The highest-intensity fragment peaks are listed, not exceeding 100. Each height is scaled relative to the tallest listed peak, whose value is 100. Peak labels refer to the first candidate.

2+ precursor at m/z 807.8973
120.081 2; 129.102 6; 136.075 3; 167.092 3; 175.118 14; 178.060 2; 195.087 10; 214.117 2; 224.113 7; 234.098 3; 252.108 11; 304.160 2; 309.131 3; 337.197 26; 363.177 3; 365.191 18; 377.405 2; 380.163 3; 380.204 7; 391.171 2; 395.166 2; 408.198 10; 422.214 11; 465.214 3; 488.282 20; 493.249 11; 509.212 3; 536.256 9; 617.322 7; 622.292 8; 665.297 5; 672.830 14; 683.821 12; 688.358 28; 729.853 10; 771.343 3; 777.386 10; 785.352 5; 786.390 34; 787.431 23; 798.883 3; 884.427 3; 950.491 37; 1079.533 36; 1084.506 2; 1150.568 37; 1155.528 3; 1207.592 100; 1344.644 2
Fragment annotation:
175.118  y1
304.160  y2
488.282  y4
617.322  y5
688.358  y6
787.431  y7
950.491  y8
1079.533  y9
1150.568  y10
1207.592  y11
1344.644  y12
672.830  y12 2+
729.853  y14 2+
214.117  b2
408.198  b4
465.214  b5
536.256  b6
665.297  b7
129.102  a1
380.204  a4
798.883  p-H2O 2+
167.092  int GH-CO
195.087  int GH
252.108  int GGH
309.131  int GGHG
395.166  int HGAE
136.075  immonium Y
Proposed sequence: (carb)-IGGHGAEYVAEALER 90%
Precursor mass error: +0.2 ppm; Order not fixed by the main ion series: A12-L13

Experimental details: The digesting enzyme was trypsin. Recorded on Q Exactive Plus.